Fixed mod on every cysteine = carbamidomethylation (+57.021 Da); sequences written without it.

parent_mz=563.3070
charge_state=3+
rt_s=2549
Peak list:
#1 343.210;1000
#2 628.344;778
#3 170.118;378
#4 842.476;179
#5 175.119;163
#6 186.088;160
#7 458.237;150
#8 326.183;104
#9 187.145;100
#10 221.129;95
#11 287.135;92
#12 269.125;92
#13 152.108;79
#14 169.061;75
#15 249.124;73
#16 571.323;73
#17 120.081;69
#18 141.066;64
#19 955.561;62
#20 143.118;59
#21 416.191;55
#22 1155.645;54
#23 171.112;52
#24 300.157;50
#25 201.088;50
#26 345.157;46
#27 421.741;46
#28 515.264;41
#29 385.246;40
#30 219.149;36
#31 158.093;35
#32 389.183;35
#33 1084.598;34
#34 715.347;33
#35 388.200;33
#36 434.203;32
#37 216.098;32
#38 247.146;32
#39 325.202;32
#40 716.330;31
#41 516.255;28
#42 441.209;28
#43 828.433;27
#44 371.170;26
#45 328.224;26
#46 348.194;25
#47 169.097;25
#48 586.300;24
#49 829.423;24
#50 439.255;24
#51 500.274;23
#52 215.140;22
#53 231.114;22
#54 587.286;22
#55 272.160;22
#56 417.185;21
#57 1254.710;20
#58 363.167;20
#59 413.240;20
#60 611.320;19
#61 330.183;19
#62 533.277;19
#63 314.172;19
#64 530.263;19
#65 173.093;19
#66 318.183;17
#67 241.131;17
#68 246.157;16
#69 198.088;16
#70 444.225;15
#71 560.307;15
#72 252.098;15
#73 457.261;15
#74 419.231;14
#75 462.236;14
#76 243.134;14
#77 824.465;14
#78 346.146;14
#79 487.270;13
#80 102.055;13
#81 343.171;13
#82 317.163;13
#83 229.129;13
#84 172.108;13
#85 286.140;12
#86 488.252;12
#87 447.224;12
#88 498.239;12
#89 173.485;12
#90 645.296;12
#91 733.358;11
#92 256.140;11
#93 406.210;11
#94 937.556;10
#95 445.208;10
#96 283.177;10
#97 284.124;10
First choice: ANTFVAELK(+86.04)GLDPAR
Certainty: 90%
Modified residues: hydroxyisobutyrylation on K9
Chemical formula: C75H122N20O24
Monoisotopic mass: 1686.8941 Da
Explained intensity: 82%
Backbone bonds with an ion: 13 of 14
Protein: Malate dehydrogenase, mitochondrial (Mdh2, P08249)
Protein positions: 177-191
Precursor neutral mass: 1686.899 Da
Marked peaks: 102.06 [immonium E]; 120.08 [immonium F]; 143.12 [int(VA-CO)]; 158.09 [a2]; 169.06 [b2-NH3]; 169.10 [int(PA)]; 171.11 [int(VA)]; 172.11 [y3^2+]; 173.09 [int(AE-CO)]; 175.12 [y1]; 186.09 [b2]; 198.09 [int(NT-H2O)]; 201.09 [int(AE)]; 215.14 [int(EL-CO)]; 216.10 [int(NT)]; 219.15 [int(FV-CO)]; 221.13 [int(TF-CO)]; 229.13 [y2-NH3]; 231.11 [int(TF-H2O)]; 243.13 [int(EL)]; 246.16 [y2]; 247.15 [int(FV)]; 249.12 [int(TF)]; 269.13 [b3-H2O]; 272.16 [int(K(+86.04)G)]; 284.12 [int(DPA)]; 286.14 [int(GLD)]; 287.14 [b3]; 300.16 [int(VAE)]; 314.17 [int(AEL)]; 318.18 [int(FVA)]; 325.20 [y3-H2O]; 326.18 [y3-NH3]; 328.22 [int(LK(+86.04))]; 330.18 [int(TFV-H2O)]; 343.21 [y3]; 345.16 [int(NTF-H2O)]; 348.19 [int(TFV)]; 363.17 [int(NTF)]; 385.25 [int(LK(+86.04)G)]; 406.21 [a4]; 413.24 [int(VAEL)]; 416.19 [b4-H2O]; 419.23 [int(TFVA)]; 421.74 [y7^2+]; 434.20 [b4]; 441.21 [y4-NH3]; 447.22 [int(FVAE)]; 458.24 [y4]; 462.24 [int(NTFV)]; 500.27 [int(K(+86.04)GLD)]; 515.26 [b5-H2O]; 533.28 [b5]; 571.32 [y5]; 586.30 [b6-H2O]; 587.29 [b6-NH3]; 611.32 [y6-NH3]; 628.34 [y6]; 715.35 [b7-H2O]; 716.33 [b7-NH3]; 733.36 [b7]; 824.47 [y7-H2O]; 828.43 [b8-H2O]; 842.48 [y7]; 937.56 [y8-H2O]; 955.56 [y8]; 1084.60 [y9]; 1155.65 [y10]; 1254.71 [y11]

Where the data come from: The sample originates from Mus musculus. Protease used: trypsin. Instrument and fragmentation method: Q Exactive Plus, HCD.